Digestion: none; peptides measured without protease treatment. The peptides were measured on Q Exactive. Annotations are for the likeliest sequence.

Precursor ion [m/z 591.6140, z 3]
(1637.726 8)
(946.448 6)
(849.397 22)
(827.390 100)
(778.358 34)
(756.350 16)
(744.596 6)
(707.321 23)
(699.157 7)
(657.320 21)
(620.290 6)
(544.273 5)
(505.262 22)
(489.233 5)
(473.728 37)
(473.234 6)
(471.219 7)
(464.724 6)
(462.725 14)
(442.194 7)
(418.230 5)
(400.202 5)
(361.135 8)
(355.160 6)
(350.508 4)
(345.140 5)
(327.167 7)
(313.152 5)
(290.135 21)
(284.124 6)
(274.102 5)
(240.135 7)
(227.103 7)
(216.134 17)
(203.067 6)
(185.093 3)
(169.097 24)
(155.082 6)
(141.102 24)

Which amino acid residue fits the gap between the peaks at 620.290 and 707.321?
Subtraction gives 87.031, which matches the residue mass of serine (S) (87.032).

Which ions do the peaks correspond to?
- 290.135: y(3) +PSS
- 418.230: y(4) +K
- 505.262: y(5) +S
- 620.290: y(6) +D
- 707.321: y(7) +S
- 778.358: y(8) +A
- 849.397: y(9) +A
- 946.448: y(10) +P
- 473.728: y(10)²⁺
- 155.082: b(2) +GP
- 284.124: b(3) +E
- 355.160: b(4) +A
- 756.350: b(8)
- 827.390: b(9) +A
- 462.725: b(10)²⁺ +P
- 464.724: y(10)-H2O²⁺
- 489.233: b(11)-H2O²⁺
- 327.167: a(4)
- 141.102: int(AP-CO)
- 169.097: int(AP)
- 185.093: int(PS)
- 203.067: int(SD)
- 216.134: int(KS)
- 227.103: int(PE)
- 240.135: int(AAP)
- 274.102: int(SDA)
- 345.140: int(SDAA)
- 361.135: int(ASDS)
- 442.194: int(PAASD)

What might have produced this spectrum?
GPEAKSDAAPAASDSKPSS (99%)

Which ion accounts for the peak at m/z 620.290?
The peak at m/z 620.290 is the ion y(6), which here means the last 6 residues (DSKPSS), charge 1+.

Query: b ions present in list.
b2, b3, b4, b8, b9 and b10.

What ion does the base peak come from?
That's b(9) at m/z 827.390, in other words the first 9 residues (GPEAKSDAA), charge 1+.